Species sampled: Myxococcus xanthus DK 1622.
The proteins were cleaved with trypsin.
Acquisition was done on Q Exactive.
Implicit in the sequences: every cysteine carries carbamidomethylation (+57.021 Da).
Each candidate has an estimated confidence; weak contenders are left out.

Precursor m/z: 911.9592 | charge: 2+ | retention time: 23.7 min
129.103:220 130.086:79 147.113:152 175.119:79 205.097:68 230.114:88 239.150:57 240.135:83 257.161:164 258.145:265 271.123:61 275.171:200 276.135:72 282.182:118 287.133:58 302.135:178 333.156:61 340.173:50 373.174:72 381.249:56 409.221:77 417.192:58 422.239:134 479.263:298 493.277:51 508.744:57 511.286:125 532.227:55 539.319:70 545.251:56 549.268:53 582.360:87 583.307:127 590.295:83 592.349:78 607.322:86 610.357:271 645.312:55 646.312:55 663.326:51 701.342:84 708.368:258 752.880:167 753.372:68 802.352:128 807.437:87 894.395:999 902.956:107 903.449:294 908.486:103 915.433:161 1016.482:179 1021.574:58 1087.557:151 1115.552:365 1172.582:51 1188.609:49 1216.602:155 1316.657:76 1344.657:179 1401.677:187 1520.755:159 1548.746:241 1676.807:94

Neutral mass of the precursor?
1821.904 Da, found by subtracting 1.00728 from the m/z and multiplying the difference by 2.

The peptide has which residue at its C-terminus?
That is lysine (K).

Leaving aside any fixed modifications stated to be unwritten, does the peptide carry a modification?
No modifications to list.

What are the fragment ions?
147.113 (y1), 275.171 (y2), 422.239 (y3), 479.263 (y4), 607.322 (y5), 708.368 (y6), 807.437 (y7), 908.486 (y8), 1021.574 (y9), 511.286 (y9++), 417.192 (b3), 545.251 (b4), 802.352 (b6), 915.433 (b7), 1016.482 (b8), 508.744 (b8++), 1115.552 (b9), 1216.602 (b10), 1344.657 (b11), 1401.677 (b12), 701.342 (b12++), 1548.746 (b13), 1676.807 (b14), 129.103 (y1-H2O), 130.086 (y1-NH3), 257.161 (y2-H2O), 258.145 (y2-NH3), 590.295 (y5-NH3), 271.123 (b2-NH3), 549.268 (b9-H2O++), 1087.557 (a9), 1188.609 (a10), 1316.657 (a11), 1520.755 (a13), 902.956 (precursor-H2O++), 903.449 (precursor-NH3++), 205.097 (internal GF), 230.114 (internal TQ), 276.135 (internal FQ), 287.133 (internal TQG), 333.156 (internal QGF)

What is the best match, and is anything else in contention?
* MREQQELTVTQGFQK	secure

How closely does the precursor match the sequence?
Calculated m/z 911.9594 implies an error of -0.3 ppm.